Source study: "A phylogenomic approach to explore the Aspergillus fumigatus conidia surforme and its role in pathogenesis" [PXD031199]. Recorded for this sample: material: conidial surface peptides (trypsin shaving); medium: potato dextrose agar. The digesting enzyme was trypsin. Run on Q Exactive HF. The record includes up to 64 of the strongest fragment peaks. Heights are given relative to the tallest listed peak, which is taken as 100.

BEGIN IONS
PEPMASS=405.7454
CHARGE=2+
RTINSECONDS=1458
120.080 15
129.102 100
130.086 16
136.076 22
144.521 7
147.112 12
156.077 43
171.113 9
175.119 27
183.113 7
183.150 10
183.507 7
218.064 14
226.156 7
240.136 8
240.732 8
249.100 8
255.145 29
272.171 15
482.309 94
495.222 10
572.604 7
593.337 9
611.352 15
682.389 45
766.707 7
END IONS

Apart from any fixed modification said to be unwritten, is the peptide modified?
None.

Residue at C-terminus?
Arginine, symbol R.

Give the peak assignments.
175.119 is y(1) +R | 272.171 is y(2) +P | 482.309 is y(4) +PL | 611.352 is y(5) +E | 682.389 is y(6) +A | 255.145 is y(2)-NH3 | 593.337 is y(5)-H2O | 183.113 is b(2)-NH3

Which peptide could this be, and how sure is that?
KAEPLPR
P(correct): 98%

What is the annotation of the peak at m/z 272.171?
m/z 272.171: y(2), the last 2 residues (PR), charge 1+.

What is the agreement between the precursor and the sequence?
The m/z should be 405.7452 in theory, so the error is +0.4 ppm.

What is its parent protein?
Fumarylacetoacetate (FAA) hydrolase family protein (ABL_07181, A0A100INM0, Aspergillus niger), residues 209 to 215 (other genes whose proteins hold it: 4).